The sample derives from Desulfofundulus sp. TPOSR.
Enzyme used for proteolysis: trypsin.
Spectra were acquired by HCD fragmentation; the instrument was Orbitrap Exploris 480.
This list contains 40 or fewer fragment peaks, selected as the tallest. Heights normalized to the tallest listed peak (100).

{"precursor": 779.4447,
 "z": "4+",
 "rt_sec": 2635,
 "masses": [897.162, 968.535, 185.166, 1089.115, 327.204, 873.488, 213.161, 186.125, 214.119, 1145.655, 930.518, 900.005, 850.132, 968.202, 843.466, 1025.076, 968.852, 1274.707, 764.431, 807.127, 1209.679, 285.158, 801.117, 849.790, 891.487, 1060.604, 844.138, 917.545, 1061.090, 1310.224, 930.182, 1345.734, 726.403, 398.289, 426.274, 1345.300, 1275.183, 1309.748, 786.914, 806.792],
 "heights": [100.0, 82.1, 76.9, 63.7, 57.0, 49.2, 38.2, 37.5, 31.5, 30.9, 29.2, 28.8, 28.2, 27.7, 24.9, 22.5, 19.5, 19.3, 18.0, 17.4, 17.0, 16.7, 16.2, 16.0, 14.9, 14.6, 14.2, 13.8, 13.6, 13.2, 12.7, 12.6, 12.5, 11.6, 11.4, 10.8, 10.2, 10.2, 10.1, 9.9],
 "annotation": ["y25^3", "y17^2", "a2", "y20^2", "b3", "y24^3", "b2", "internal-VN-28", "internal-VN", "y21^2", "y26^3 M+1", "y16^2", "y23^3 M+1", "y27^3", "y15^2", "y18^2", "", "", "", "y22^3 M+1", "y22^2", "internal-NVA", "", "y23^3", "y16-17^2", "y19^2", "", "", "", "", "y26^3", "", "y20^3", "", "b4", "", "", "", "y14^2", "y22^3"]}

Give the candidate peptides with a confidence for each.
LVNVAAEQLGALHILVNNAGITRDNLVMR
Match confidence: highly likely
Could also be: nothing close

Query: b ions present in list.
b2, b3 and b4.

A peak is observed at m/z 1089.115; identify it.
m/z 1089.115 is due to y20^2, that is, the last 20 residues (GALHILVNNAGITRDNLVMR), charge 2+.

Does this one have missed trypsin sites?
Yes; the enzyme missed 1, after R23.